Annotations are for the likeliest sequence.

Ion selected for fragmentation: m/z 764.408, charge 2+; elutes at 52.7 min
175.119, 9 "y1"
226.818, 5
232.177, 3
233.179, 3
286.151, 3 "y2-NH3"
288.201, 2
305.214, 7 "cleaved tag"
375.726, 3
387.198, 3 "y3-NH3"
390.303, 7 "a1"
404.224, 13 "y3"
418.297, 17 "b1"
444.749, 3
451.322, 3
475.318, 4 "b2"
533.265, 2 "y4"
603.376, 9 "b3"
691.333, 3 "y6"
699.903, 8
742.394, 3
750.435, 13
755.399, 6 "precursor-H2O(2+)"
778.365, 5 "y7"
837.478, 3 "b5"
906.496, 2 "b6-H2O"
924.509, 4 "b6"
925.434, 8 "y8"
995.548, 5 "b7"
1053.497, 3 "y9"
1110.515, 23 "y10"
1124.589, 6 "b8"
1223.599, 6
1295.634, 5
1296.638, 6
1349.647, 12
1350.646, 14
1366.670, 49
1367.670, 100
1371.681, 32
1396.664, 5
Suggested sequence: [+304.2071]-LGQFSSAETQR (confidence 0.99)
Modifications: a TMTpro tag on the N-terminus | Molecular formula: C59[13C]7H107N17[15N]2O22 | Calculated mass: 1526.8014 Da | Backbone bonds with an ion: 9 of 10 | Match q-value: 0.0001 | Neutral mass: 1526.801 Da | Order not fixed by the main ion series: T9-Q10

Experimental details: The proteins had been digested by trypsin. Tandem mass spectra were obtained on Orbitrap Fusion Lumos.